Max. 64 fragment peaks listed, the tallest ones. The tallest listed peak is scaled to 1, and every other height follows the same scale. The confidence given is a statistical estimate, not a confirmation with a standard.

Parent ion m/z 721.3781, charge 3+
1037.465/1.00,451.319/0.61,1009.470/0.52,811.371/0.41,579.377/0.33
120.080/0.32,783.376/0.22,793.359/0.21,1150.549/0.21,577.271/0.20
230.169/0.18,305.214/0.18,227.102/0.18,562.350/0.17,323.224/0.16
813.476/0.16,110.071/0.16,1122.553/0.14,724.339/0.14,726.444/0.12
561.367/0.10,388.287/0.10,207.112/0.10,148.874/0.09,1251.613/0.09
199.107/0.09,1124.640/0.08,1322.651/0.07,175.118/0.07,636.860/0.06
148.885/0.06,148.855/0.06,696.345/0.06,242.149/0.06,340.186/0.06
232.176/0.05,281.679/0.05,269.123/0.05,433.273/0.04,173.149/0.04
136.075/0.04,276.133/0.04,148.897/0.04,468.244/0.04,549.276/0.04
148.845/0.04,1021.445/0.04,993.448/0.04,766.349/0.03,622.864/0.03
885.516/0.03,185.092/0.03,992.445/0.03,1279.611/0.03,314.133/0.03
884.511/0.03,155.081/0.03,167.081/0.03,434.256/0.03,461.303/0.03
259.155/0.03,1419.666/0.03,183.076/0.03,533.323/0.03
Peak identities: 451.319 -> y1 +K[+304.2071], 579.377 -> y2 +Q, 726.444 -> y3 +F, 813.476 -> y4 +S, 884.511 -> y5 +A, 577.271 -> b5, 724.339 -> b6 +F, 811.371 -> b7 +S, 1037.465 -> b9 +PE, 1150.549 -> b10 +L, 561.367 -> y2-H2O, 562.350 -> y2-NH3, 281.679 -> y2-NH3++, 793.359 -> b7-H2O, 783.376 -> b14-H2O++, 549.276 -> a5, 696.345 -> a6, 1009.470 -> a9, 1122.553 -> a10, 167.081 -> internal-SP-H2O, 185.092 -> internal-SP, 199.107 -> internal-PE-CO, 227.102 -> internal-PE, 242.149 -> internal-LQ, 276.133 -> internal-FQ, 314.133 -> internal-SPE, 340.186 -> internal-PEL, 468.244 -> internal-PELQ, 120.080 -> imm. F, 305.214 -> cleaved tag, 885.516 -> y5 isotope
Putative peptide: RFGSEFSPELQASFQK[+304.2071] - very high, 99%
Modified residues: a TMTpro tag on K16 | Chemical formula: C92[13C]7H149N23[15N]2O29 | Calculated monoisotopic mass: 2161.1129 Da | Source protein: Hemoglobin fetal subunit beta (P02081) | Location: 116-131 | Organism: Bos taurus | Precursor neutral mass: 2161.112 Da

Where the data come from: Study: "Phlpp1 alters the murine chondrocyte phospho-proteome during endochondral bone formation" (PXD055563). Taxon: Mus musculus. Sample conditions: material: chondrocytes; extract: total protein (unenriched); fraction: 12. Proteolysis: trypsin. Source instrument: Orbitrap Fusion Lumos.